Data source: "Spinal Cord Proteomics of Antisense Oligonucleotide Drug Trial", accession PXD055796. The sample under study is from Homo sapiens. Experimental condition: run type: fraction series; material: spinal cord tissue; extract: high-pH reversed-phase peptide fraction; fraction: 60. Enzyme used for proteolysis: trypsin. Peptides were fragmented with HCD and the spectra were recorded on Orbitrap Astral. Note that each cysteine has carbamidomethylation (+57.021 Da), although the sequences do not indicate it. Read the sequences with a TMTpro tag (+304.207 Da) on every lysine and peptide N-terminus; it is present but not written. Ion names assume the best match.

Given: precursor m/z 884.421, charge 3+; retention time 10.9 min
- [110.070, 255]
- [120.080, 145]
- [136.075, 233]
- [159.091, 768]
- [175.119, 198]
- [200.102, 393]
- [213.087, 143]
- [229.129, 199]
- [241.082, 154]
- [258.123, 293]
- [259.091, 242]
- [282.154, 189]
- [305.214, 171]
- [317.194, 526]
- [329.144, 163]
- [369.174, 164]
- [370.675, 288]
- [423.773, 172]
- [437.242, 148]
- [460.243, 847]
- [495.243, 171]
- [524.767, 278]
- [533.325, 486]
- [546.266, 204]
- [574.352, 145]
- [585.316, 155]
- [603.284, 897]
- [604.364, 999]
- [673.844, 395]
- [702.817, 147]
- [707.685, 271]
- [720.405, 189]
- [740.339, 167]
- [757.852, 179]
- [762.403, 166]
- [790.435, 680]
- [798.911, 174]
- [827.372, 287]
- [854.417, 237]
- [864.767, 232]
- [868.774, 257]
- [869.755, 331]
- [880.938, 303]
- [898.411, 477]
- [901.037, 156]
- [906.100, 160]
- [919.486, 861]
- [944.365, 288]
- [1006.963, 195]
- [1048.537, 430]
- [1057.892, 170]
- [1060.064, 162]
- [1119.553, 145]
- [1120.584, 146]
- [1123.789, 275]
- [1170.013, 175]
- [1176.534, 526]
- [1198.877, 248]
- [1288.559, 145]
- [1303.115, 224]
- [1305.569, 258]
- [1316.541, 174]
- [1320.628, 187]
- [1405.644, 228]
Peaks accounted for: b3 (604.364), y6 (603.284), b5 (919.486), Imm-W (159.091), b4 (790.435), y3 (317.194), y11 (1176.534), b2 (533.325), y9 (898.411), b6 (1048.537), int(AQ) (200.102), int(AW) (258.123), y7++ (370.675), y8 (827.372), y12 (1305.569), Imm-H (110.070), int(EE) (259.091), y5 (546.266), y2-NH3 (229.129), y1 (175.119), y14-H2O++ (757.852), tag ion (305.214), y7 (740.339), int(EAQ) (329.144), int(EE-H2O) (241.082), y13++ (702.817), Imm-F (120.080), b7 (1119.553), y12-NH3 (1288.559)
Shortlist:
  LDAWEEAQVEFMASHGNDAAR, probability 99%
Mods: only the fixed ones
Molecular formula: C108[13C]7H172N30[15N]2O38S
Monoisotopic mass: 2650.2407 Da
Source protein: Arf-GAP with dual PH domain-containing protein 1 (ADAP1, O75689)
Residues: 62-82
Species: Homo sapiens
Measured neutral mass: 2650.241 Da